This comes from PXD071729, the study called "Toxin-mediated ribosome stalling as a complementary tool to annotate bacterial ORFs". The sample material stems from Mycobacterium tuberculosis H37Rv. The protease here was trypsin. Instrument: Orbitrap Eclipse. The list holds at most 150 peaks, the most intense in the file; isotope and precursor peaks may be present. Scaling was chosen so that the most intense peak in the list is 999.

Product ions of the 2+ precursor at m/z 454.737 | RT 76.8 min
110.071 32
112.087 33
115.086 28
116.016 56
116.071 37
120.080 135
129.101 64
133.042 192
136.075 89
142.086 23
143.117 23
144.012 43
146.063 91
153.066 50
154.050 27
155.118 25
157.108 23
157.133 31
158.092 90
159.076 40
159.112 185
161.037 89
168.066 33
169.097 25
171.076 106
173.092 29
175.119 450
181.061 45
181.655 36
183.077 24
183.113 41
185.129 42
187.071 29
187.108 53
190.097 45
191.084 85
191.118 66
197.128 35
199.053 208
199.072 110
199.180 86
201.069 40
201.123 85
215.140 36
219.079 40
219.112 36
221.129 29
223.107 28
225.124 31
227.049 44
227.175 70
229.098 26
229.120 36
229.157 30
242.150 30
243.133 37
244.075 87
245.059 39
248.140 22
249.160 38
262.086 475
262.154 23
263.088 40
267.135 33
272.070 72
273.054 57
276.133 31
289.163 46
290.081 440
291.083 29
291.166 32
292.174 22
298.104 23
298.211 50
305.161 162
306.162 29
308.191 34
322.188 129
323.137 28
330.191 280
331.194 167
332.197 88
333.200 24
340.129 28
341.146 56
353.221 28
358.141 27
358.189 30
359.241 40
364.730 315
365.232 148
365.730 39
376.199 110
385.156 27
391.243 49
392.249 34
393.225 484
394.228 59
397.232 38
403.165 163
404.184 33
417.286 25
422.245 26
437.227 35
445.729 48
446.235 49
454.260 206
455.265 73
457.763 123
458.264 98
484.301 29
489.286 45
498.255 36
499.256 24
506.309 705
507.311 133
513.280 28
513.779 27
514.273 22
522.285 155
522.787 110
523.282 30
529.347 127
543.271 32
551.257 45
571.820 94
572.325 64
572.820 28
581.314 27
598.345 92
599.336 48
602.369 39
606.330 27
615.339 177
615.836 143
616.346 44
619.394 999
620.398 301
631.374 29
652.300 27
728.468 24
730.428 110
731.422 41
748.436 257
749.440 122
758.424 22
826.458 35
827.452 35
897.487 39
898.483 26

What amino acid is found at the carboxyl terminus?
Residue: arginine (R).

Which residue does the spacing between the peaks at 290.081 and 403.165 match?
The residue mass of leucine or isoleucine (L/I) is 113.084, which matches the gap of 113.084.

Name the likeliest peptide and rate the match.
C[Carbamidomethyl]ELLAFR - 0.99

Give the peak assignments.
175.119 = y1 +R, 322.188 = y2 +F, 393.225 = y3 +A, 506.309 = y4 +L, 619.394 = y5 +L, 748.436 = y6 +E, 290.081 = b2 +C[Carbamidomethyl]E, 403.165 = b3 +L, 157.108 = y1-H2O, 158.092 = y1-NH3, 305.161 = y2-NH3, 376.199 = y3-NH3, 489.286 = y4-NH3, 602.369 = y5-NH3, 730.428 = y6-H2O, 272.070 = b2-H2O, 385.156 = b3-H2O, 133.042 = a1, 262.086 = a2, 445.729 = p-H2O++, 157.133 = LA-CO internal, 185.129 = LA internal, 191.118 = AF-CO internal, 199.180 = LL-CO internal, 215.140 = EL-CO internal, 219.112 = AF internal, 225.124 = EL-H2O internal, 227.175 = LL internal, 243.133 = EL internal, 298.211 = LLA internal, 332.197 = LAF internal, 112.087 = immonium R-NH3, 120.080 = immonium F, 263.088 = a2 iso1, 291.083 = b2 iso1, 306.162 = y2-NH3 iso1, 333.200 = LAF internal iso1, 394.228 = y3 iso1, 446.235 = p-H2O++ iso1, 507.311 = y4 iso1, 620.398 = y5 iso1, 749.440 = y6 iso1

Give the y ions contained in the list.
y1, y2, y3, y4, y5 and y6.

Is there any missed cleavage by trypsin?
No, none.